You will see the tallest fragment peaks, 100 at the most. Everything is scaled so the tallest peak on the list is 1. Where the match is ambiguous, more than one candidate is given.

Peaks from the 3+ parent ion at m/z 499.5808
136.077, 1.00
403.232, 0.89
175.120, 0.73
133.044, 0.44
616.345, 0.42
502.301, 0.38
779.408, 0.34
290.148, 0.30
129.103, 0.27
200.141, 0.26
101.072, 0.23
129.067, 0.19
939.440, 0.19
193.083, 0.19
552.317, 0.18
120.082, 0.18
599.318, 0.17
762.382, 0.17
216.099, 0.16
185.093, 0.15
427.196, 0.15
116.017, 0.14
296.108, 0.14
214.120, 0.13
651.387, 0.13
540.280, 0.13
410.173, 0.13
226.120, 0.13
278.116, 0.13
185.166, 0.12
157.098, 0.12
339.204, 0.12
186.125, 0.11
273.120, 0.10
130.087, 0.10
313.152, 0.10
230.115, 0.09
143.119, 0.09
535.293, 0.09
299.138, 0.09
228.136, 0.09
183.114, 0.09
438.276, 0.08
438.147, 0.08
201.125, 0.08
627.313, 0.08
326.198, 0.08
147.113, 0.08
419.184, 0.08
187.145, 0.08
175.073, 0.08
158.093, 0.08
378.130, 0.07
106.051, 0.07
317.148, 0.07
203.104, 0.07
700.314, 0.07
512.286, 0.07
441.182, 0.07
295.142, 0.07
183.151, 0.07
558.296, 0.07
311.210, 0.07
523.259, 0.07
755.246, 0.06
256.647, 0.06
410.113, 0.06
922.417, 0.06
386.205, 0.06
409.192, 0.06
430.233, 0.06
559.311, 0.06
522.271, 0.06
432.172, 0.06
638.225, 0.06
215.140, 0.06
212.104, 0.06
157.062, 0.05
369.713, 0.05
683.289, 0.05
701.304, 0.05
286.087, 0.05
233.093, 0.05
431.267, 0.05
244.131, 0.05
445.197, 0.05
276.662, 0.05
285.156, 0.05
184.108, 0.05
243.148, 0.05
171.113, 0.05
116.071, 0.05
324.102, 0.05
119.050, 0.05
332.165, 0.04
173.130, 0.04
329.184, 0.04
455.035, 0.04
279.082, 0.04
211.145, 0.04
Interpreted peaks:
175.120: y1
290.148: y2
403.232: y3
502.301: y4
616.345: y5
779.408: y6
939.440: y7
129.067: b2
230.115: b3
558.296: b6
158.093: y1-NH3
273.120: y2-NH3
386.205: y3-NH3
599.318: y5-NH3
762.382: y6-NH3
922.417: y7-NH3
212.104: b3-H2O
313.152: b4-H2O
427.196: b5-H2O
540.280: b6-H2O
700.314: b7-H2O
101.072: a2
185.093: int(TT-H2O)
186.125: int(NV-CO)
200.141: int(NI-CO)
203.104: int(TT)
214.120: int(NV)
216.099: int(TN)
228.136: int(NI)
278.116: int(YN)
296.108: int(C(+57.02)Y-CO)
299.138: int(TTN-H2O)
317.148: int(TTN)
324.102: int(C(+57.02)Y)
329.184: int(TNI)
430.233: int(TTNI)
438.147: int(C(+57.02)YN)
133.044: Imm-C(cam)
136.077: Imm-Y
Assignment: GATTNIC(+57.02)YNVLDR
Certainty: 99%
PTMs: carbamidomethylation on C7; Molecular formula: C62H101N19O22S; Calculated monoisotopic mass: 1495.7089 Da; Mass error: +7.8 ppm; Protein's organism: Homo sapiens; Observed mass: 1495.721 Da

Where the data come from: Sample source (organism): Homo sapiens. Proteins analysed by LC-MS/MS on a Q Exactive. Sample details: method: Q Exactive, LC-MS/MS. Digestion was done with trypsin. Tandem mass spectra were obtained by HCD.